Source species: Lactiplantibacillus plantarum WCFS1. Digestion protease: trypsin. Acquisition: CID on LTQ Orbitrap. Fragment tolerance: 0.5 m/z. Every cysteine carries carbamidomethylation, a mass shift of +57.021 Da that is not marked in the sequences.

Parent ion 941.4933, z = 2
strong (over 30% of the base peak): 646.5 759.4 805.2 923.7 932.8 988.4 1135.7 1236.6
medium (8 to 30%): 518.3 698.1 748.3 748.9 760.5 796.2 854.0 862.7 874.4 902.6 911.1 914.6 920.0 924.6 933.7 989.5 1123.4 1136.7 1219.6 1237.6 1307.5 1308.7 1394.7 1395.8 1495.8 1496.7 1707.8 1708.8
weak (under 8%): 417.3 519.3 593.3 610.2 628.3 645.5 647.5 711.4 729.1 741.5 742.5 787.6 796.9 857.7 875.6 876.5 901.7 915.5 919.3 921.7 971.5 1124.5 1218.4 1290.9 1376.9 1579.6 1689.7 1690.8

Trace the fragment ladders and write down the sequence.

The uncharged mass of the precursor at m/z 941.4933 (2+) is 1880.972 Da.

y series | from C-terminus | start H2O + H+ (19.018):
y? 417.3: +398.3 = an open gap
y? 518.3: +101.0 = T
y? 646.5: +128.2 = K/Q
y? 759.4: +112.9 = L/I
y? 874.4: +115.0 = D
y? 988.4: +114.0 = N
y? 1135.7: +147.3 = F
y? 1236.6: +100.9 = T
y? 1307.5: +70.9 = A
y? 1394.7: +87.2 = S
y? 1495.8: +101.1 = T
Intact peptide (MH+) less the final y ion: 386.2 = an open gap

b series, reading in from the N-terminus, initial value a proton (1.007):
b? 1123.4: +1122.4 = an open gap
b? 1579.6: +456.2 = an open gap
b? 1707.8: +128.2 = K/Q
MH+ minus water minus the last b ion: 156.2 = R

Across the two ladders, b 1579.6 to the complement of y 417.3: 113.9 = N

Putting the steps together: [386.2]TSATFNDL(K/Q)TN(K/Q)R. This is not a full sequence. Each L may be isoleucine.

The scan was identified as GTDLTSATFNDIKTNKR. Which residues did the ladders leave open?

386.2 Da is GTDL, whose residues add up to 386.180.
Peptide mass: 1880.959 Da (calculated).

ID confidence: 0.99
Annotation: 932.8: p-H2O²⁺, 759.4: y6, 805.2: y14²⁺, 1236.6: y10, 1135.7: y9, 646.5: y5, 988.4: y8, 1394.7: y12, 760.5: y6 isotope, 1237.6: y10 isotope, 518.3: y4, 698.1: y12²⁺, 1495.8: y13, 874.4: y7, 1307.5: y11, 1123.4: b11, 748.9: y13²⁺, 1708.8: b16 isotope, 862.7: y15²⁺, 1136.7: y9 isotope, 1395.8: y12 isotope, 1707.8: b16, 989.5: y8 isotope, 1219.6: b12-NH3 or y10-NH3, 1496.7: y13 isotope, 1308.7: y11 isotope, 971.5: y8-NH3, 876.5: b9-H2O, 647.5: y5 isotope, 1124.5: b11 isotope, 875.6: y7 isotope, 417.3: y3, 741.5: y6-H2O, 1579.6: b15, 1689.7: b16-H2O, 519.3: y4 isotope